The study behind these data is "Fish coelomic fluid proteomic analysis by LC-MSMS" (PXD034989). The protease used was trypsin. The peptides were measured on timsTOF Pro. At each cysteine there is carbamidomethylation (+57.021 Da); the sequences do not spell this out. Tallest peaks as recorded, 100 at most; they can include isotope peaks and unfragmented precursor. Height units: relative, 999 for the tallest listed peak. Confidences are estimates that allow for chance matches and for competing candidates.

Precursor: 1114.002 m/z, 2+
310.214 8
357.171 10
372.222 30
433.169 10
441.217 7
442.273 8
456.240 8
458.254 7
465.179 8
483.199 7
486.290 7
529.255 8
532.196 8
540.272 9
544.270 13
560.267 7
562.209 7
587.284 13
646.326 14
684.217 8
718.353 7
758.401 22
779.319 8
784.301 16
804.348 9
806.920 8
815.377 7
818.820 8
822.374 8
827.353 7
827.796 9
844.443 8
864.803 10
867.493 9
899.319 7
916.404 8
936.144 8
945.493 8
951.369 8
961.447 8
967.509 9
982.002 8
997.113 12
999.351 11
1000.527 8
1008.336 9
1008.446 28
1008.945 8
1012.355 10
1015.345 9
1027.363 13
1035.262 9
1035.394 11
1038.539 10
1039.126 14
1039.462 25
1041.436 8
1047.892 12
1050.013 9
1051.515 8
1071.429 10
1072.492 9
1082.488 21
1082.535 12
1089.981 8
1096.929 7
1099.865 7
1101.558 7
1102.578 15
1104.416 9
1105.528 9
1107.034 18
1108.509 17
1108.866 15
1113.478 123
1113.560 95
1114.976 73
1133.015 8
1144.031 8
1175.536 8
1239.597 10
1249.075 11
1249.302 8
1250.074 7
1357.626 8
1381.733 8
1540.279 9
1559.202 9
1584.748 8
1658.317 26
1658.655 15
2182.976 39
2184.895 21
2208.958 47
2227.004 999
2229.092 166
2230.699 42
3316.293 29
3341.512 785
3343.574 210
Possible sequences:
1. MNTYDTGDEVTLEITGDPGAK (60%)
Neutral mass: 2225.989 Da
Identified fragments:
372.222: y4
544.270: y6
758.401: y8
1000.527: y10
1101.558: y11
1027.363: b9
1584.748: y16-H2O
1039.462: y20-H2O^2+
2227.004: precursor